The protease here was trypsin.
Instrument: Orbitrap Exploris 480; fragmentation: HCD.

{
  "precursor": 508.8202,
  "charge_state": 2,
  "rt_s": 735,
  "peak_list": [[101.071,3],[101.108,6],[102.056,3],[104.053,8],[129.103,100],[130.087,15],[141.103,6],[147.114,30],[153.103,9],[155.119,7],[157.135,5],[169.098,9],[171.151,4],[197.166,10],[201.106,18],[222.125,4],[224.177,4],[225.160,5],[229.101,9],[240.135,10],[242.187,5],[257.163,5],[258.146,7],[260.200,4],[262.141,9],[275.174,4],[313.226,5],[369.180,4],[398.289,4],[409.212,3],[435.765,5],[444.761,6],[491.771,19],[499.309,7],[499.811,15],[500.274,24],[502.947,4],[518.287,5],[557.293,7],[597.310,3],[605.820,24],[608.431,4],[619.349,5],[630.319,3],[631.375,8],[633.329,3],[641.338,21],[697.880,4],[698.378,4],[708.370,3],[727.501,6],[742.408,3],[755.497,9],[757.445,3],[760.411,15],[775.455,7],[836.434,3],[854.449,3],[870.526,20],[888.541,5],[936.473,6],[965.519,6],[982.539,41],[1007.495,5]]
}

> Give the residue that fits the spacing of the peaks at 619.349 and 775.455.
The gap equals 156.106 and corresponds to arginine (R), which has a residue mass of 156.101.

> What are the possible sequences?
1. LKRPLFDK, probability 0.98

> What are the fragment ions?
Imm-K (101.108); y1-H2O (129.103); y1-NH3 (130.087); y1 (147.114); b2-H2O (224.177); b2-NH3 (225.160); b2 (242.187); y2 (262.141); b3 (398.289); y3 (409.212); b7^2+ (435.765); prec-H2O^2+ (499.811); b5 (608.431); y5 (619.349); a6 (727.501); b6 (755.497); y6-H2O (757.445); y6 (775.455); b7 (870.526)

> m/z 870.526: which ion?
m/z 870.526 is b7: the first 7 residues (LKRPLFD), charge 1+.

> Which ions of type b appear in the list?
b2, b3, b5, b6 and b7.